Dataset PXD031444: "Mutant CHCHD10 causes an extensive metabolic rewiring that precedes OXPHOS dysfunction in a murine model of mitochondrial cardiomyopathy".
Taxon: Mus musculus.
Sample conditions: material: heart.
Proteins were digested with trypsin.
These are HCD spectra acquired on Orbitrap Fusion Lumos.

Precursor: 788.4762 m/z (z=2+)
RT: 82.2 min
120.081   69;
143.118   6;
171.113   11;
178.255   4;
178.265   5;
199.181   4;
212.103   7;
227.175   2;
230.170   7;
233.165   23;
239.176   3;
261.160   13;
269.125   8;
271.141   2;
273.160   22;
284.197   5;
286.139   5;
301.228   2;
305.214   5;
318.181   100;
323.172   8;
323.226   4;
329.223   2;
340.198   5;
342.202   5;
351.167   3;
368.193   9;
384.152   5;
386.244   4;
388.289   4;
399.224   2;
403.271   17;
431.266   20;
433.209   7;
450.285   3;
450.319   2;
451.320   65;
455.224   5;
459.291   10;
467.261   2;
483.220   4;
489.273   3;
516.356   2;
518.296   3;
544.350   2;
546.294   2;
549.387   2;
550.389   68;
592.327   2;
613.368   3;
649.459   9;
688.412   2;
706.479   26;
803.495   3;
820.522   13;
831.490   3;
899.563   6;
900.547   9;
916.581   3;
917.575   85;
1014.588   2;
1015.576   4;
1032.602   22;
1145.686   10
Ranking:
  GLFIIDPNGVVK[+304.2071] (99%)
Precursor error: +1.4 ppm
Matched intensity: 83%
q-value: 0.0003
Identified fragments: Imm-F at 120.081 | a2 at 143.118 | b2 at 171.113 | internal II-CO at 199.181 | internal PN at 212.103 | internal II at 227.175 | internal LF-CO at 233.165 | internal LF at 261.160 | internal PNG at 269.125 | internal NGV at 271.141 | whole tag at 305.214 | b3 at 318.181 | internal IID at 342.202 | internal PNGV at 368.193 | internal DPNG at 384.152 | a4 at 403.271 | b4 at 431.266 | y1 at 451.320 | y6²⁺ at 459.291 | internal PNGVV at 467.261 | internal FIID at 489.273 | a5 at 516.356 | b5 at 544.350 | y2 at 550.389 | y3 at 649.459 | y4 at 706.479 | y5-NH3 at 803.495 | y5 at 820.522 | y6-NH3 at 900.547 | y6 at 917.575 | y7-H2O at 1014.588 | y7-NH3 at 1015.576 | y7 at 1032.602 | y8 at 1145.686